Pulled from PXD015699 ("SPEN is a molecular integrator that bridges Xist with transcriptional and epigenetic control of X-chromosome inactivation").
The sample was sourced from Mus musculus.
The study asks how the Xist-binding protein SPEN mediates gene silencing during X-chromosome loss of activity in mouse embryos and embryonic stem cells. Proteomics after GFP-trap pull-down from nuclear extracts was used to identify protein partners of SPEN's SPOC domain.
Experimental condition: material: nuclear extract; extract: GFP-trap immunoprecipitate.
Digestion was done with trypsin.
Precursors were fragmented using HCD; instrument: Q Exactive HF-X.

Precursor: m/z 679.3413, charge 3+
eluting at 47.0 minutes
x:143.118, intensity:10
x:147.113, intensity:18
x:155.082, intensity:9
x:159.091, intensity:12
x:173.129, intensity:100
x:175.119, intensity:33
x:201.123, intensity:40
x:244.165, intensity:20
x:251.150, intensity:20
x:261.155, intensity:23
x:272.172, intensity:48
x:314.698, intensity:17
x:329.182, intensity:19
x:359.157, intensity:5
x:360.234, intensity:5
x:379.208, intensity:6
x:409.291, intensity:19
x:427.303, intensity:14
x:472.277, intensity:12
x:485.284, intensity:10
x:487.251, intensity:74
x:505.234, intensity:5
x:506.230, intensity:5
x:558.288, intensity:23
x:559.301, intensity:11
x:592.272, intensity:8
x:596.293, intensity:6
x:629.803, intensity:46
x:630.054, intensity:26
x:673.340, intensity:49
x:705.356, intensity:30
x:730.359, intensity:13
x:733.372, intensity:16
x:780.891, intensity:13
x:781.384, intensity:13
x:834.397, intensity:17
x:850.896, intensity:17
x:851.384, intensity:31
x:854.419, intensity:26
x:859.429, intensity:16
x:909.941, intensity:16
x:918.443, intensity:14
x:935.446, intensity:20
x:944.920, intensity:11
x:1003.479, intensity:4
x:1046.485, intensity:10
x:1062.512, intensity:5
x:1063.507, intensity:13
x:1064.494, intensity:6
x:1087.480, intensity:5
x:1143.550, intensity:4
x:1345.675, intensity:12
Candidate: SLQFTNPGKQTEFAPEGGK
Estimated confidence: very high
Lower-ranked matches: n/a
Mods: none; Molecular formula: C90H138N24O30; Theoretical neutral mass: 2035.0011 Da; Precursor mass error: +0.5 ppm; Explained intensity: 54%; Bond coverage: 13 of 18; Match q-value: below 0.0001; Protein: ARL14 effector protein (Arl14ep, Q8BIX3); Organism: Mus musculus; Precursor neutral mass: 2035.002 Da; Order taken from the database: S1-L2, P7-K9, P15-E16
Peak identities:
* 147.113 = y1
* 155.082 = PG internal
* 173.129 = a2
* 201.123 = b2
* 261.155 = y3
* 329.182 = b3
* 359.157 = QTE internal
* 487.251 = y5
* 558.288 = y6
* 673.340 = y13 2+
* 705.356 = y7
* 730.359 = y14 2+
* 780.891 = y15 2+
* 834.397 = y8
* 854.419 = y16 2+
* 909.941 = y17-NH3 2+
* 918.443 = y17 2+
* 935.446 = y9
* 1046.485 = y10-NH3
* 1063.507 = y10
* 1345.675 = y13